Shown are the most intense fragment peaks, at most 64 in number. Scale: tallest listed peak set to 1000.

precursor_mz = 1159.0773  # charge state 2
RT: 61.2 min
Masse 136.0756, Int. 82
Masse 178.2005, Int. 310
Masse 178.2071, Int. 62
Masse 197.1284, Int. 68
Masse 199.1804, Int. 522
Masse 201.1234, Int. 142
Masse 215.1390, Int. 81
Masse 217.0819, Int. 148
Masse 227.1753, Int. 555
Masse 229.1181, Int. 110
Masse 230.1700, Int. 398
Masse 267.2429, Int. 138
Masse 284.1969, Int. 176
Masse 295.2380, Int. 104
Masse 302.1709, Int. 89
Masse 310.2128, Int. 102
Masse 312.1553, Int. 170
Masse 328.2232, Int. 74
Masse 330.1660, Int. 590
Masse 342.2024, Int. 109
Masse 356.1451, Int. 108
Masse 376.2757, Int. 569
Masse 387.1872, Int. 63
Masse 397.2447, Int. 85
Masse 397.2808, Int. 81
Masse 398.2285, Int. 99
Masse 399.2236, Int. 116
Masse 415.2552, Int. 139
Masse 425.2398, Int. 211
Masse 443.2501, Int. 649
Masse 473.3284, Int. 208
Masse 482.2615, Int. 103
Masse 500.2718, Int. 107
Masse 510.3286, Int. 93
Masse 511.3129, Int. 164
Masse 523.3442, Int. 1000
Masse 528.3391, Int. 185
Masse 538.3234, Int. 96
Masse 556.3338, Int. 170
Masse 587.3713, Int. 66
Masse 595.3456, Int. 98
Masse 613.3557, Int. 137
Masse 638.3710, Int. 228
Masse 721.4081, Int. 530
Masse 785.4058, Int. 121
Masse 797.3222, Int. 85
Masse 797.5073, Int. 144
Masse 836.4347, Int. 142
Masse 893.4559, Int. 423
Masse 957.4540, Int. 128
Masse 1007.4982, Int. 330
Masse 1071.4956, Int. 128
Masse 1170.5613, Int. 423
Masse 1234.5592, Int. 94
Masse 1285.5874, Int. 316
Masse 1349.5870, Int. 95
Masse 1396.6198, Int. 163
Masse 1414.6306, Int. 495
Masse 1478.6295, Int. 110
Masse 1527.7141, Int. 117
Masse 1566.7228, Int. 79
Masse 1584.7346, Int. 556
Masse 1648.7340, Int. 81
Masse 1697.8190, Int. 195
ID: LLTDILGIEDYNGDM(ox)DFK(tmt) - 99%
Modifications: oxidation on M15 and a TMT 6/10/11-plex tag on K18 | Elemental formula: C100[13C]4H162N21[15N]O35S | Monoisotopic mass: 2316.1398 Da | Intensity explained: 77% | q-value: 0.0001 | Protein match: Polyribonucleotide nucleotidyltransferase 1, mitochondrial (Pnpt1, Q8K1R3) | Position in protein: 529-546 | Precursor neutral mass: 2316.140 Da | Residues whose order the peaks leave open: G7-I8, G13-D14
Annotated peaks:
136.0756 → Imm-Y
199.1804 → a2
227.1753 → b2
230.1700 → tag ion
284.1969 → ILG internal
310.2128 → b3-H2O
312.1553 → LTD-H2O internal
328.2232 → b3
330.1660 → LTD internal
342.2024 → DIL internal
376.2757 → y1
397.2808 → ILGI internal
399.2236 → DILG internal
415.2552 → a4
425.2398 → b4-H2O
443.2501 → b4
523.3442 → y2
528.3391 → a5
538.3234 → b5-H2O
556.3338 → b5
638.3710 → y3
721.4081 → y4-CH4SO
785.4058 → y4
836.4347 → y5-CH4SO
893.4559 → y6-CH4SO
957.4540 → y6
1007.4982 → y7-CH4SO
1071.4956 → y7
1170.5613 → y8-CH4SO
1234.5592 → y8
1285.5874 → y9-CH4SO
1349.5870 → y9
1414.6306 → y10-CH4SO
1478.6295 → y10
1527.7141 → y11-CH4SO
1584.7346 → y12-CH4SO
1648.7340 → y12
1697.8190 → y13-CH4SO

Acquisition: This one is from Mus musculus. Sample conditions: run type: fraction series; material: liver; genotype: Hlcs floxed; time: 24 h fasted; tmt mix: eGFP-injected control and iCre-injected Hlcs liver knockout; fraction: 1. Proteins were digested with trypsin. The peptide ions were fragmented by HCD; the mass spectrometer was Orbitrap Fusion Lumos.